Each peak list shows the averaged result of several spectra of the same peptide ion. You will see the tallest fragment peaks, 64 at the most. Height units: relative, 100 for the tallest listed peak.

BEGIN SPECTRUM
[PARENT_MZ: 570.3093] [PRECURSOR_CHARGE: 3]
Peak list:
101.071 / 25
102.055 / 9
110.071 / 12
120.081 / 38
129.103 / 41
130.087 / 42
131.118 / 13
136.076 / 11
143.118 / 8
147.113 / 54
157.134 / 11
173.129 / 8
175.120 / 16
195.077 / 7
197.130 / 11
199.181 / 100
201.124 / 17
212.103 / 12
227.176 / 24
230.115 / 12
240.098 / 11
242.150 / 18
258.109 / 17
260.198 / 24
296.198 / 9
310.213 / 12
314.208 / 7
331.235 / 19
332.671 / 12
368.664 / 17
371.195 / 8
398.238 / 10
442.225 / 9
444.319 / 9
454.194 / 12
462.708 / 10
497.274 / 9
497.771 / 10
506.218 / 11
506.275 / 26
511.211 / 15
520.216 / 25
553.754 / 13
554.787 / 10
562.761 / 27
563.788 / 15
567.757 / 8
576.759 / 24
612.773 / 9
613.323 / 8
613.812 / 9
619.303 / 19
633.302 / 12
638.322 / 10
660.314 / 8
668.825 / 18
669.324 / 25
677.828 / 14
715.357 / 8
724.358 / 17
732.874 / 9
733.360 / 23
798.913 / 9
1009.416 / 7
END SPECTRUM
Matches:
1) LLQEVDSESLLIALK, carrying a potassium ion in place of a proton (+37.956 Da) at an undetermined site, 0.99
Source protein: Flagellar motor switch protein FliG (fliG, P0ABZ1) | Residues: 250-264 | Protein's organism: Escherichia coli
Peak labels:
mz,ion
101.071,imm Q
102.055,imm E
129.103,y1-H2O
130.087,y1-NH3
147.113,y1
199.181,a2
227.176,b2
260.198,y2
314.208,y3-NH3
331.235,y3
371.195,LQE internal
444.319,y4
554.787,y10-H2O(2+)
563.788,y10(2+)
613.323,y11(2+)
732.874,y13-H2O(2+)
733.360,y13-NH3(2+)

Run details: Species of origin: Escherichia coli. Fragmentation type: HCD.